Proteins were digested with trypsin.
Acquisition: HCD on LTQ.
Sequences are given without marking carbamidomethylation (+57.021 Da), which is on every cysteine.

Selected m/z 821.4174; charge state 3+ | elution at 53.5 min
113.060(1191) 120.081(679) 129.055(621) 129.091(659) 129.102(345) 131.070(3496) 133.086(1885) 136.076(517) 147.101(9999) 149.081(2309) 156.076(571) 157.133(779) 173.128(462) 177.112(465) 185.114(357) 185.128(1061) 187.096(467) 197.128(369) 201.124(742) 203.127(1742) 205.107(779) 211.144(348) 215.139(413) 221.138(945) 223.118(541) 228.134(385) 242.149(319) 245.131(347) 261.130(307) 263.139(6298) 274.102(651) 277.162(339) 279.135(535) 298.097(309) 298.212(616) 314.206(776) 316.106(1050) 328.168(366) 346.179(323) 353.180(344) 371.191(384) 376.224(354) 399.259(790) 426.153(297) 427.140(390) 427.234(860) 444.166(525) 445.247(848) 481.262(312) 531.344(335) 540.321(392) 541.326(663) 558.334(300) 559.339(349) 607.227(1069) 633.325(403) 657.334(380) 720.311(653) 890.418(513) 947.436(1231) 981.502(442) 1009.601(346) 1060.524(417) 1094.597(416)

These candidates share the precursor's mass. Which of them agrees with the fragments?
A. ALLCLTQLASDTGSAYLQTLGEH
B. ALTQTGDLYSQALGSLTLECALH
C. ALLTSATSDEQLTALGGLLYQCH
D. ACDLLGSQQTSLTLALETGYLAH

C fits best. For the b and y ions, the match counts are 3 for A, 2 for B, 11 for C and 1 for D.

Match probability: 0.99
Labelled peaks:
  947.436 y8
  607.227 y4
  185.128 b2
  316.106 y2
  399.259 b4
  157.133 a2
  720.311 y5
  298.212 b3
  156.076 y1
  444.166 y3
  136.076 Imm-Y
  890.418 y7
  1060.524 y9
  427.140 y3-NH3
  298.097 y2-H2O
  426.153 y3-H2O